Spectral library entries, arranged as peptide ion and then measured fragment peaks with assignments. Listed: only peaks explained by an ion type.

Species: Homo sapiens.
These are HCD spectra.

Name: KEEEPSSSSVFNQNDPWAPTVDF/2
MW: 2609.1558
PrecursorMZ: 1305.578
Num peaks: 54
181.097 12 internal PT-H2O
199.107 11 internal PT
201.123 2 internal TV
215.103 5 internal VD
240.134 1 b(2)-H2O
252.133 2 internal APT-H2O
256.144 3 internal PW-CO
270.145 3 internal APT
280.165 15 internal PTV-H2O
281.113 7 y(2)
284.138 6 internal PW
298.175 10 internal PTV
316.150 2 internal TVD
355.175 7 internal PWA
369.214 3 internal APTV
380.181 7 y(3)
413.202 32 internal PTVD
470.205 2 internal DPWA
481.229 2 y(4)
498.219 2 b(4)-H2O
516.229 10 b(4)
553.274 1 internal PWAPT
560.271 4 y(5)-H2O
578.281 100 y(5)
649.319 22 y(6)
652.343 3 internal PWAPTV
700.319 3 b(6)
856.373 2 b(8)-H2O
874.378 6 b(8)
932.450 17 y(8)
961.407 4 b(9)
981.425 1 b(17)²⁺
1008.437 4 b(18)-NH3²⁺
1016.947 8 b(18)²⁺
1032.480 2 a(10)
1042.463 6 b(10)-H2O
1047.478 1 y(9)
1060.478 16 b(10)
1189.547 1 b(11)-H2O
1207.546 11 b(11)
1321.585 7 b(12)
1432.629 1 b(13)-NH3
1449.657 6 b(13)
1563.681 7 b(14)
1661.695 9 b(15)-NH3
1678.718 40 b(15)
1775.783 2 b(16)
1933.858 2 a(17)
1944.814 5 b(17)-NH3
1961.851 17 b(17)
2004.901 4 a(18)
2015.870 15 b(18)-NH3
2032.896 52 b(18)
2094.949 2 y(19)
Chance of being right: 0.99